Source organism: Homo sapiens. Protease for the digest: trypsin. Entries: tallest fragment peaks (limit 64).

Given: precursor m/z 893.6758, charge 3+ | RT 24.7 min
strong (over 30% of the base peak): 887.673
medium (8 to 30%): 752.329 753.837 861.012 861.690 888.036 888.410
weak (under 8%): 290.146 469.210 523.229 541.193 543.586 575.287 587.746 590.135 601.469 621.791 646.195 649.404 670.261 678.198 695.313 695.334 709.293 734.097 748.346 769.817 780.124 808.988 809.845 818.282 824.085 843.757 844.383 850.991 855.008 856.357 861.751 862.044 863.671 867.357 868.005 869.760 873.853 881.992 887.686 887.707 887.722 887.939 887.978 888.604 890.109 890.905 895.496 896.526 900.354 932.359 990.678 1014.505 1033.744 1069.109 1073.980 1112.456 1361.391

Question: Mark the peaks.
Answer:
m/z 290.146: y2 +DR
m/z 575.287: y4 +RE
m/z 932.359: y6 +Y[Phospho]N
m/z 523.229: y7^2 +L
m/z 587.746: y8^2 +E
m/z 752.329: y11^2 +DTL
m/z 809.845: y12^2 +D
m/z 873.853: y13^2 +Q
m/z 646.195: b9^2
m/z 861.012: parent-H3PO4^3
m/z 887.673: parent-H2O^3

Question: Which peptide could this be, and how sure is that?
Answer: EC[Carbamidomethyl]ERDY[Phospho]QDDTLELY[Phospho]NREDR (99%)

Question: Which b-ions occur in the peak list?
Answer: b9.

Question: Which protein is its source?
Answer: YLP motif-containing protein 1 (YLPM1, P49750), residues 1229 to 1247.

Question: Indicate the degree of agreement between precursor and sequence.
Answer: With a calculated m/z of 893.6737, the error comes to +2.3 ppm.

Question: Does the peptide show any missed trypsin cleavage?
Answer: 2: after R4 and R16.